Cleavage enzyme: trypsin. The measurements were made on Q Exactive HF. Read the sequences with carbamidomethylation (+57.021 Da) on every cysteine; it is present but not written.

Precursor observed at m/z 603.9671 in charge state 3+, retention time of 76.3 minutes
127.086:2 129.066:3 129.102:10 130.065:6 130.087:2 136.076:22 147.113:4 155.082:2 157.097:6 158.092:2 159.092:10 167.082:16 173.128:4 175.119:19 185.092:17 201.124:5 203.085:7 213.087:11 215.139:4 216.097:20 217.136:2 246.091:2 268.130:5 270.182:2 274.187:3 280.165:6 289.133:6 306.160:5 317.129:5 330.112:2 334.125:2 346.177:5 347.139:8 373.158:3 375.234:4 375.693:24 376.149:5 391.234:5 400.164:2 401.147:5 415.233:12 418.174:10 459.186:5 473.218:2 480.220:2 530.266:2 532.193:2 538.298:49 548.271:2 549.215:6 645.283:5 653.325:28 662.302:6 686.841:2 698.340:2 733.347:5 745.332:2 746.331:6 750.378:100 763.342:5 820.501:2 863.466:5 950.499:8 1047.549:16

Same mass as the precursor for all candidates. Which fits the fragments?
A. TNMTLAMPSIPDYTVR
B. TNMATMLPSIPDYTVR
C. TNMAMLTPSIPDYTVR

Answer C: TNMAMLTPSIPDYTVR.

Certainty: secure
Peak assignments:
| m/z | ion |
|---|---|
| 136.076 | Imm-Y |
| 157.097 | internal-PS-CO |
| 158.092 | y1-NH3 |
| 167.082 | internal-PS-H2O |
| 173.128 | internal-SI-CO |
| 175.119 | y1 |
| 185.092 | internal-PS |
| 201.124 | internal-SI |
| 203.085 | internal-MA |
| 213.087 | internal-PD |
| 215.139 | internal-LT |
| 216.097 | b2 |
| 246.091 | internal-NM |
| 274.187 | y2 |
| 317.129 | internal-NMA |
| 330.112 | b3-NH3 |
| 334.125 | internal-MAM |
| 346.177 | internal-MLT |
| 347.139 | b3 |
| 375.234 | y3 |
| 375.693 | y6 2+ |
| 376.149 | internal-PDY |
| 400.164 | b4-H2O |
| 401.147 | b4-NH3 |
| 418.174 | b4 |
| 532.193 | b5-NH3 |
| 538.298 | y4 |
| 549.215 | b5 |
| 653.325 | y5 |
| 662.302 | b6 |
| 733.347 | y6-NH3 |
| 745.332 | b7-H2O |
| 746.331 | b7-NH3 |
| 750.378 | y6 |
| 763.342 | b7 |
| 863.466 | y7 |
| 950.499 | y8 |
| 1047.549 | y9 |